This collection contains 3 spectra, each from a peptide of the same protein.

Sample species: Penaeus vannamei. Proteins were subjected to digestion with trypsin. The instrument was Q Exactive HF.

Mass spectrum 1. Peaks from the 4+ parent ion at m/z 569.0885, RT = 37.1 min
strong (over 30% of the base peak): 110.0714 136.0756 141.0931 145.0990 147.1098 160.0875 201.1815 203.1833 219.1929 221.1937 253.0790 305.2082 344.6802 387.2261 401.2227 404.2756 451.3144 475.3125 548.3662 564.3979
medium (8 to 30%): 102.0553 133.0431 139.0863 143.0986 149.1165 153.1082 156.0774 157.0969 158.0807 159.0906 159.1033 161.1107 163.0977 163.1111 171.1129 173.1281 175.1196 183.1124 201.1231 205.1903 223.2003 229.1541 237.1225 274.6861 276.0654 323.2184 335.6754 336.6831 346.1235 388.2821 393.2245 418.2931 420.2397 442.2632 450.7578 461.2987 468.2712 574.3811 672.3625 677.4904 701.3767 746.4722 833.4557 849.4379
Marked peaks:
451.3144,y1
548.3662,y2
274.6861,y2^2
746.4722,y4
468.2712,y11^4
404.2756,b1
475.3125,b2
574.3811,b3
849.4379,b5
133.0431,Imm-C(cam)
305.2082,whole tag
Top hit: (itraq8)-VAVC(cam)DFVK(itraq8)PTPK(itraq8)
ID confidence: 99%

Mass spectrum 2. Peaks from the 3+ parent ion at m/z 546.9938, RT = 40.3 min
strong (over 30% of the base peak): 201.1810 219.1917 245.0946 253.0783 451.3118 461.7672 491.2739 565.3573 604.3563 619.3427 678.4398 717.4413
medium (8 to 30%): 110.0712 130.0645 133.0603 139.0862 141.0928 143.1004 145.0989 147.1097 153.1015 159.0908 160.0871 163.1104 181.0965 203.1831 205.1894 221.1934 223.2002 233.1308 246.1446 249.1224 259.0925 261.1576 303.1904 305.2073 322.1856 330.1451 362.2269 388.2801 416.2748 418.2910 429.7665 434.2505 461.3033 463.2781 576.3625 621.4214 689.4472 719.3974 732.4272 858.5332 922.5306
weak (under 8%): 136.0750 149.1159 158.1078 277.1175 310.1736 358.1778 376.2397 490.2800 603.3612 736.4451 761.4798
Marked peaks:
451.3118,y1
565.3573,y2
678.4398,y3
922.5306,y5
461.7672,y5^2
491.2739,b2
604.3563,b3
717.4413,b4
761.4798,y4-CH4SO
858.5332,y5-CH4SO
429.7665,y5-CH4SO^2
463.2781,a2
576.3625,a3
689.4472,a4
358.1778,int(LPM(ox))
Top hit: (itraq8)-GELLPM(ox)INK(itraq8)
ID confidence: 99%

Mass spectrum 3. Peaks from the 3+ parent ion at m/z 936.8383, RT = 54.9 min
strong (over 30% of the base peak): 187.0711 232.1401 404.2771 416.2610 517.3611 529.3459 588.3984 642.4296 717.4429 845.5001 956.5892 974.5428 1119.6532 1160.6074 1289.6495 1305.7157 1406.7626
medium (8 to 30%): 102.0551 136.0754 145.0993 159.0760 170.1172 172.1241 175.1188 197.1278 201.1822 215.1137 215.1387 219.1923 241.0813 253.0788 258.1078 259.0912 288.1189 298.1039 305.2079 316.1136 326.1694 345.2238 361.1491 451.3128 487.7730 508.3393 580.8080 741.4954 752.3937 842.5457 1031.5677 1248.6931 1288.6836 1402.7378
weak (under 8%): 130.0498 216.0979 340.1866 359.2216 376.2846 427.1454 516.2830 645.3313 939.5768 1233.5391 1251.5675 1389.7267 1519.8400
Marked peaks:
175.1188,y1
232.1401,y2
345.2238,y3
416.2610,y4
529.3459,y5
642.4296,y6
741.4954,y7
842.5457,y8
956.5892,y9
1119.6532,y10
1248.6931,y11
1305.7157,y12
1406.7626,y13
1519.8400,y14
404.2771,b1
517.3611,b2
588.3984,b3
717.4429,b4
845.5001,b5
974.5428,b6
1031.5677,b7
1160.6074,b8
1289.6495,b9
1402.7378,b10
215.1137,y2-NH3
1288.6836,y12-NH3
1389.7267,y13-NH3
376.2846,a1
159.0760,int(TG)
187.0711,int(EG)
197.1278,int(IT-H2O)
215.1387,int(IT)
216.0979,int(NT)
241.0813,int(EE-H2O)
258.1078,int(EQ)
259.0912,int(EE)
288.1189,int(TGE)
298.1039,int(EGE-H2O)
316.1136,int(EGE)
102.0551,Imm-E
136.0754,Imm-Y
Top hit: (itraq8)-VIAEQEGEEITGEYNTVIIAIGR
ID confidence: 99%

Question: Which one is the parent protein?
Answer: thioredoxin-disulfide reductase (NADPH) (C7M84_005499, A0A3R7N326).

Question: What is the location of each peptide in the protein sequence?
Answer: GELLPMINK (98-106), VAVCDFVKPTPK (138-149), VIAEQEGEEITGEYNTVIIAIGR (369-391).

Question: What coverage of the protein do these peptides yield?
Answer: Sequence coverage is 7% (44 of 594 residues).